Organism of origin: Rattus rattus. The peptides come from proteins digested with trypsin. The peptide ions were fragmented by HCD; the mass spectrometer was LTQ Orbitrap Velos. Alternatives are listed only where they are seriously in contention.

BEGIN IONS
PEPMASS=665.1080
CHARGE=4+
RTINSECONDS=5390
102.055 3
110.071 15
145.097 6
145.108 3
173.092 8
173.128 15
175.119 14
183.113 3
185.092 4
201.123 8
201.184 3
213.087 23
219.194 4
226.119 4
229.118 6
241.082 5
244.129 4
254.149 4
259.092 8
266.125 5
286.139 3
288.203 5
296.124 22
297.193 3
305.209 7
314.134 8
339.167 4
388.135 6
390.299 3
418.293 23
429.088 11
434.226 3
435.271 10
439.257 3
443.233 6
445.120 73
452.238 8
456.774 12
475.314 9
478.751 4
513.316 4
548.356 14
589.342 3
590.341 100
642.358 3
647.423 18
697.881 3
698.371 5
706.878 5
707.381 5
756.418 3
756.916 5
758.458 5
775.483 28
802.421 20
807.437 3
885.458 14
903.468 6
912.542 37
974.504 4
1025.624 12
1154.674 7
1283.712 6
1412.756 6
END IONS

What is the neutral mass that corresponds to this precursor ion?
Evaluating 4 × (m/z − 1.00728) gives 2656.403 Da.

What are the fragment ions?
y1+ +R (175.119) | y2+ +L (288.203) | y3+ +F (435.271) | y4+ +L (548.356) | y5+ +V (647.423) | y6+ +Q (775.483) | y7+ +H (912.542) | y7++ (456.774) | y8+ +I (1025.624) | y8++ (513.316) | y9+ +E (1154.674) | y10+ +E (1283.712) | y10++ (642.358) | y11+ +E (1412.756) | y11++ (706.878) | y12++ +V (756.418) | b1+ +[iTRAQ8plex]-L (418.293) | b2+ +G (475.314) | b3+ +D (590.341) | b5+ +PD (802.421) | b6+ +T (903.468) | b7+ +A (974.504) | y6-NH3+ (758.458) | y11-H2O++ (697.881) | y11-NH3++ (698.371) | b6-H2O+ (885.458) | a1+ (390.299) | internal TA-CO (145.097) | internal TA (173.092) | internal TV-CO (173.128) | internal TV-H2O (183.113) | internal DP-CO (185.092) | internal TV (201.123) | internal DP (213.087) | internal TAA-H2O (226.119) | internal VE (229.118) | internal EE-H2O (241.082) | internal TAA (244.129) | internal EE (259.092) | internal HQ (266.125) | internal PDT-H2O (296.124) | internal PDT (314.134) | internal EEE (388.135) | imm. E (102.055) | imm. H (110.071) | whole tag (305.209) | y11++ 13C (707.381) | y12++ 13C (756.916)

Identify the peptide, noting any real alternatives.
[iTRAQ8plex]-LGDPDTAATVEEEIHQVLFLR (high)

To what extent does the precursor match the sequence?
Calculation gives m/z 665.1077, hence an error of +0.5 ppm.

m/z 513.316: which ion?
For m/z 513.316, the assignment is y8++: the last 8 residues (IHQVLFLR), charge 2+.

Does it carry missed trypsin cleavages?
Zero.